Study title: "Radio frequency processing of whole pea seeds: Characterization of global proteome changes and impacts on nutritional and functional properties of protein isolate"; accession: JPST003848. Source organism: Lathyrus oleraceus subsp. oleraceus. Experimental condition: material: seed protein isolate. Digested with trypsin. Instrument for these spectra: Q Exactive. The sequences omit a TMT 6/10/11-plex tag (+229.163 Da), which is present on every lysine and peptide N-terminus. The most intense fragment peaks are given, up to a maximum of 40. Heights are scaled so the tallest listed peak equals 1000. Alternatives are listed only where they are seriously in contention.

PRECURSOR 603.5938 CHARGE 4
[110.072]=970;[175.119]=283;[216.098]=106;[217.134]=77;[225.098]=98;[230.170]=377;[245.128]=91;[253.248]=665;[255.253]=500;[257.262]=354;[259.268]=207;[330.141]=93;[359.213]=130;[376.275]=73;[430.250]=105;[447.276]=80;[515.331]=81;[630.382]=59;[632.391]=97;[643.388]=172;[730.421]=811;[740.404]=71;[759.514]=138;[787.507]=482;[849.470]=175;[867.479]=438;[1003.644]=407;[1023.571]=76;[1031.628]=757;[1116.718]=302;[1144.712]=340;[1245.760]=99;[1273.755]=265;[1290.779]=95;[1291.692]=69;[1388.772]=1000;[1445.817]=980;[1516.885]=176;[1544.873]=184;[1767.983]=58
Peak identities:
110.07	imm H
175.12	y1
216.10	SQ internal
217.13	PF-CO internal
225.10	HS internal
230.17	cleaved tag
245.13	PF internal
330.14	SQN internal
359.21	b1
430.25	b2
515.33	y4
643.39	y5
730.42	y6
759.51	a3
787.51	b3
849.47	y7-H2O
867.48	y7
1023.57	y9
1031.63	b5
1116.72	a6
1144.71	b6
1245.76	a7
1273.76	b7
1388.77	b8
1445.82	b9
1516.89	a10
1544.87	b10
Top candidate: EAKPFIEDGVHSQNLIR 99%
Calculated mass: 2410.3374 Da
Error: +3.6 ppm
Bond coverage: 13 of 16
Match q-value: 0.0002
Protein's organism: Pisum sativum
Residues whose order the peaks leave open: P4-F5, N14-I16